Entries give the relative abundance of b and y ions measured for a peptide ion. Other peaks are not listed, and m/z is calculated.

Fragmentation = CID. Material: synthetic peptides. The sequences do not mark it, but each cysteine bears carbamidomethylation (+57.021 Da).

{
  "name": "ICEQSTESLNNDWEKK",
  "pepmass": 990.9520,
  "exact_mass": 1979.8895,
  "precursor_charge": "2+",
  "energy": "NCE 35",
  "peak_list": [[403.165,7.0,"b3"],[404.250,7.0,"y3"],[531.223,11.0,"b4"],[567.283,2.0,"y9++"],[590.330,53.0,"y4"],[618.255,5.0,"b5"],[631.804,2.0,"y10++"],[705.357,14.0,"y5"],[719.303,3.0,"b6"],[725.844,6.0,"y12++"],[789.873,17.0,"y13++"],[819.400,30.0,"y6"],[848.345,13.0,"b7"],[854.395,37.0,"y14++"],[917.899,10.0,"b15++"],[933.442,58.0,"y7"],[934.410,61.0,"y15++"],[935.378,10.0,"b8"],[1046.526,30.0,"y8"],[1048.462,9.0,"b9"],[1133.559,100.0,"y9"],[1162.505,8.0,"b10"],[1262.601,43.0,"y10"],[1276.547,5.0,"b11"],[1363.649,46.0,"y11"],[1391.574,23.0,"b12"],[1450.681,48.0,"y12"],[1577.654,3.0,"b13"],[1578.740,14.0,"y13"],[1706.696,12.0,"b14"],[1707.782,23.0,"y14"],[1834.791,4.0,"b15"]]
}

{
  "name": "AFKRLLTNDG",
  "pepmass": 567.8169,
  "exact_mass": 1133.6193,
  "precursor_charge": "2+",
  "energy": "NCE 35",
  "peak_list": [[191.066,5.0,"y2"],[219.113,2.0,"b2"],[305.109,3.0,"y3"],[365.242,1.0,"b6++"],[406.157,11.0,"y4"],[415.766,1.0,"b7++"],[458.764,14.0,"y8++"],[472.787,11.0,"b8++"],[503.309,14.0,"b4"],[519.241,4.0,"y5"],[530.301,100.0,"b9++"],[532.298,12.0,"y9++"],[616.393,6.0,"b5"],[632.325,2.0,"y6"],[729.477,34.0,"b6"],[788.426,9.0,"y7"],[830.525,3.0,"b7"],[916.521,7.0,"y8"]]
}

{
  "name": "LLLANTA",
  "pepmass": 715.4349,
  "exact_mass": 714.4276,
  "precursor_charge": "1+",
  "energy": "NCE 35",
  "peak_list": [[227.175,4.3,"b2"],[305.146,5.3,"y3"],[340.259,13.8,"b3"],[376.183,8.5,"y4"],[411.297,28.7,"b4"],[489.267,44.7,"y5"],[525.340,55.3,"b5"],[602.351,24.5,"y6"],[626.387,100.0,"b6"]]
}